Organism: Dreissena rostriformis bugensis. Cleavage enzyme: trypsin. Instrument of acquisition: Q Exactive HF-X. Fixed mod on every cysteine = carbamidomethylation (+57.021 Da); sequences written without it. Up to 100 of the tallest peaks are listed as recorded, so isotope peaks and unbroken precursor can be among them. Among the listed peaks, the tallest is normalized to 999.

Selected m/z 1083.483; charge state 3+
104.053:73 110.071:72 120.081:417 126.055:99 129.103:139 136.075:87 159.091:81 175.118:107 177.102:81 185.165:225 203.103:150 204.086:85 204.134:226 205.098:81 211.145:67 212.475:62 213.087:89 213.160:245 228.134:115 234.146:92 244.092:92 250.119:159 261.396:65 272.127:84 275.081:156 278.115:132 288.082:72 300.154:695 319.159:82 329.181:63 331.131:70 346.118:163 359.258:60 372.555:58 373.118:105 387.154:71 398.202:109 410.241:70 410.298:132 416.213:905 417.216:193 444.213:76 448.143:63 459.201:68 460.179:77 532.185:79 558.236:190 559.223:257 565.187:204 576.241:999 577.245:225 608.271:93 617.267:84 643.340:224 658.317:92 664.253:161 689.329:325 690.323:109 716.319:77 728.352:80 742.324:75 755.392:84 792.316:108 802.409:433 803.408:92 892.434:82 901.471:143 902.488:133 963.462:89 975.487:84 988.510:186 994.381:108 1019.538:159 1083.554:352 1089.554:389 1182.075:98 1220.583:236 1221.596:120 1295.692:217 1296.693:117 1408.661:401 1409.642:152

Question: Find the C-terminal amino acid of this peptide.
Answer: The residue is lysine (K).

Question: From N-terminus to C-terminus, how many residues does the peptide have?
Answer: Residue count: 31.

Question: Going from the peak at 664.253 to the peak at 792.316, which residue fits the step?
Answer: A residue mass of 128.059, that of glutamine (Q), matches the observed gap of 128.063.

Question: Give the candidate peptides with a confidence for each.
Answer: NYDGDVQSDSVAQGFGSLGMMTSVLICPDGK
Match probability: 90%

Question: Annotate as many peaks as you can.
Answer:
y5: 576.241
y4: 416.213
y7: 802.409
F immonium: 120.081
y13: 1408.661
y10: 1089.554
y6: 689.329
y5-NH3: 559.223
int VL: 213.160
y11: 1220.583
y2: 204.134
y5 isotope: 577.245
int VL-CO: 185.165
b5: 565.187
y4 isotope: 417.216
y5-H2O: 558.236
y9: 988.510
b6: 664.253
a2: 250.119
y8: 901.471
y1-H2O: 129.103
b2: 278.115
y11 isotope: 1221.596
int VQ: 228.134
y4-H2O: 398.202
b7: 792.316
b9: 994.381
int CPD: 373.118
y7 isotope: 803.408
int PD: 213.087
Y immonium: 136.075
y3: 319.159
int GF-CO: 177.102
int GF: 205.098
M immonium: 104.053
int DGD: 288.082

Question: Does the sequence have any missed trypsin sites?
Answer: No.